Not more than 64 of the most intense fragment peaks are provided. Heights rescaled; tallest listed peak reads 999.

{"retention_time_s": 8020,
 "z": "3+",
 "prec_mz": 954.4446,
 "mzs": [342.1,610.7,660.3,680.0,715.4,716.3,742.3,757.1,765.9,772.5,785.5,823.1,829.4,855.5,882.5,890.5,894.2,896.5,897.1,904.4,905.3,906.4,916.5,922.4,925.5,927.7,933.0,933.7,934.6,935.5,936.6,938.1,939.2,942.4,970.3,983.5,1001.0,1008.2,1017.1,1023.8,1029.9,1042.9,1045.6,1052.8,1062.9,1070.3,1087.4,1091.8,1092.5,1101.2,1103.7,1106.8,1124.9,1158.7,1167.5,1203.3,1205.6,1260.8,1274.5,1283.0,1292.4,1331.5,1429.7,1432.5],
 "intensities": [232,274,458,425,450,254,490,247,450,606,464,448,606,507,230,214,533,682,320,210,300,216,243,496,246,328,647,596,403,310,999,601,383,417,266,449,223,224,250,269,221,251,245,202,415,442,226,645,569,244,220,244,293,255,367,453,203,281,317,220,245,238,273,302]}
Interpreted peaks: 342.1 (y2 +C[Carbamidomethyl]Y), 772.5 (y6), 829.4 (y7 +G), 1070.3 (y9 +LQ), 1274.5 (y11 +GF), 1331.5 (y12 +G), 1432.5 (y13 +T), 742.3 (b5), 855.5 (b6 +L), 983.5 (b7 +Q), 1429.7 (b11), 765.9 (b12++ +T), 823.1 (b14++ +GG), 896.5 (b15++ +F), 1017.1 (b17++ +LQ), 1045.6 (b18++ +G), 1167.5 (b20++ +DE), 1203.3 (b21++ +A), 1260.8 (b22++ +D), 757.1 (b12-H2O++), 785.5 (b13-H2O++), 1008.2 (b17-H2O++), 1158.7 (b20-H2O++)
Leading candidate: [TMT6plex]-SPQSLLQDM[Oxidation]LATGGFLQGDEADC[Carbamidomethyl]Y 0.90
Mods: a TMT 6/10/11-plex tag on the N-terminus, oxidation on M9 and carbamidomethylation on C23
Elemental formula: C119[13C]4H190N29[15N]O44S2
Matched intensity: 38%
Precursor neutral mass: 2860.312 Da

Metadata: The material is from Homo sapiens. The sample: fraction: 5. Protease used: trypsin. Instrument = Orbitrap Fusion Lumos; fragmentation = CID. The fragment scans are low resolution (about ±0.5 m/z).